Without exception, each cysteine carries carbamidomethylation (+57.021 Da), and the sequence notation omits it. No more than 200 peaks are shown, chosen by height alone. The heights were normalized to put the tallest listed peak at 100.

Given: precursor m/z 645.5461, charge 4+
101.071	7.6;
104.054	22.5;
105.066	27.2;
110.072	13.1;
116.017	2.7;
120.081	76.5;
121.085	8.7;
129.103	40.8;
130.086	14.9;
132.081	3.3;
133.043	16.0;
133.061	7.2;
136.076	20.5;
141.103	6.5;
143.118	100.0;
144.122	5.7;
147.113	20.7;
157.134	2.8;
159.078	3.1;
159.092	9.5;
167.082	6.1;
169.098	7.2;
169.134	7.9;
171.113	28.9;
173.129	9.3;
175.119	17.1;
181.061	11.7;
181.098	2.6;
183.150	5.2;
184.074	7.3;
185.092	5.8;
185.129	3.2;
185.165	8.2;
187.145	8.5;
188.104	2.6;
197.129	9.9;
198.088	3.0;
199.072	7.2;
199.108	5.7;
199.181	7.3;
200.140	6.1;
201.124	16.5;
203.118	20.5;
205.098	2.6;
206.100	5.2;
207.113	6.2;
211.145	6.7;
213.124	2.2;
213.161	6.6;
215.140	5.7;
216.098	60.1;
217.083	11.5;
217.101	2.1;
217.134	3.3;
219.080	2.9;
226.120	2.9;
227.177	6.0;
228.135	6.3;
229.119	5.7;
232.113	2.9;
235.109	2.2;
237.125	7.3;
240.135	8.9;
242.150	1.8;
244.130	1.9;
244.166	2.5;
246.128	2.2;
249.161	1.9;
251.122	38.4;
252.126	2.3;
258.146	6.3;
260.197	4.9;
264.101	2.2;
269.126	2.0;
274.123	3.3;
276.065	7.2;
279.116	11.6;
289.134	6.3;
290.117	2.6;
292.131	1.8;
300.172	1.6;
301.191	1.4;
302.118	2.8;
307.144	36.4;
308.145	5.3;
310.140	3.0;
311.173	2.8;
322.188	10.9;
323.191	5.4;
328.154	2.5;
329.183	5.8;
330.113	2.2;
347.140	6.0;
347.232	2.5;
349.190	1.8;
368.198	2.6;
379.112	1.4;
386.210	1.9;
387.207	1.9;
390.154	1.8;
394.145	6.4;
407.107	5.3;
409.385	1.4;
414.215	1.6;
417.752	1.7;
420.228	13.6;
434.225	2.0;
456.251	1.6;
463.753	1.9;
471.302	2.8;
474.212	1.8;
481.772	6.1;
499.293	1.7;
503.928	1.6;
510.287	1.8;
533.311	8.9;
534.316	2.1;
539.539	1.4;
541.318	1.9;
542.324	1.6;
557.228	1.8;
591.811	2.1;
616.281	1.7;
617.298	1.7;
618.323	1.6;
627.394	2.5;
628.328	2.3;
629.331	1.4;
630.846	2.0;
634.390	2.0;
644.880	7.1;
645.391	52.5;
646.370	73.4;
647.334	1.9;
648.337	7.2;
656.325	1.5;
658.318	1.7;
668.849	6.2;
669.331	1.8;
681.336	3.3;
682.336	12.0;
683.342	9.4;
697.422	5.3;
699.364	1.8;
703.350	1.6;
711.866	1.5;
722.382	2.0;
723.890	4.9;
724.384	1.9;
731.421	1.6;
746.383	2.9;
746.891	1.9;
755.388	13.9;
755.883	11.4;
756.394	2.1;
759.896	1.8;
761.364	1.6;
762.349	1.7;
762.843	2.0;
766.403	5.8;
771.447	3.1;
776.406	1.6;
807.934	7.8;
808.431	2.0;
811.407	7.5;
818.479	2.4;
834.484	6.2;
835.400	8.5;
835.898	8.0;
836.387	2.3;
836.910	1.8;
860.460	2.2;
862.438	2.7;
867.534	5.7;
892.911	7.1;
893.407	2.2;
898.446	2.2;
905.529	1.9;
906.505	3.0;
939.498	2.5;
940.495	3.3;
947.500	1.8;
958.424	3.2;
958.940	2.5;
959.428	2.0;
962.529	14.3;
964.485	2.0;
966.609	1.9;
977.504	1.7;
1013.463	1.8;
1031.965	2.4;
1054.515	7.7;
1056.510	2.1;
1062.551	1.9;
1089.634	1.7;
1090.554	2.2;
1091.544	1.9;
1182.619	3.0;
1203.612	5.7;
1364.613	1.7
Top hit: GISQMFMDCPTEKDKYDILCK
Confidence in the match: 0.99
Modifications: only the fixed ones | Monoisotopic mass: 2578.1576 Da | Intensity explained: 40% | Bonds covered: 18 of 20 | Protein: ATP-dependent RNA helicase dbp-5 (dbp-5, Q8X0X2) | Position in protein: 287-307 | Protein's organism: Neurospora crassa | Precursor neutral mass: 2578.155 Da
Fragment ions: [(147.113, "y1"), (307.144, "y2"), (420.228, "y3"), (533.311, "y4"), (648.337, "y5"), (811.407, "y6"), (939.498, "y7"), (1054.515, "y8"), (1182.619, "y9"), (591.811, "y9^2"), (656.325, "y10^2"), (755.388, "y12^2"), (503.928, "y12^3"), (835.400, "y13^2"), (892.911, "y14^2"), (958.424, "y15^2"), (1031.965, "y16^2"), (171.113, "b2"), (258.146, "b3"), (386.210, "b4"), (129.103, "y1-H2O"), (130.086, "y1-NH3"), (289.134, "y2-H2O"), (290.117, "y2-NH3"), (647.334, "y10-H2O^2"), (746.383, "y12-H2O^2"), (240.135, "b3-H2O"), (368.198, "b4-H2O"), (143.118, "a2"), (311.173, "int(ISQ-H2O)"), (329.183, "int(ISQ)"), (347.140, "int(SQM)"), (387.207, "int(ILC)"), (394.145, "int(FMD)"), (407.107, "int(MDC)"), (699.364, "int(PTEKDK)"), (101.071, "imm Q"), (104.054, "imm M"), (120.081, "imm F"), (133.043, "imm C(cam)"), (136.076, "imm Y"), (121.085, "imm F 13C"), (144.122, "a2 13C"), (308.145, "y2 13C"), (534.316, "y4 13C"), (746.891, "y12-H2O^2 13C"), (755.883, "y12^2 13C"), (835.898, "y13^2 13C"), (893.407, "y14^2 13C")]

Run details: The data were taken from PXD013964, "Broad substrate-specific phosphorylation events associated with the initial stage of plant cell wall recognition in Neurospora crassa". Source organism: Neurospora crassa. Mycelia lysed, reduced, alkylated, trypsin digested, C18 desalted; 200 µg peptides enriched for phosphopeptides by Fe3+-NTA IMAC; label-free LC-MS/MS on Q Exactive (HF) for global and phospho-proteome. Conditions of this sample: strain: FGSC 2489; genotype: wild type; medium: Vogel's salts, pre-grown on 2% sucrose; treatment: D-galacturonic acid + L-rhamnose; dose: 1 mM each; time: 2 minute. The digestion used trypsin.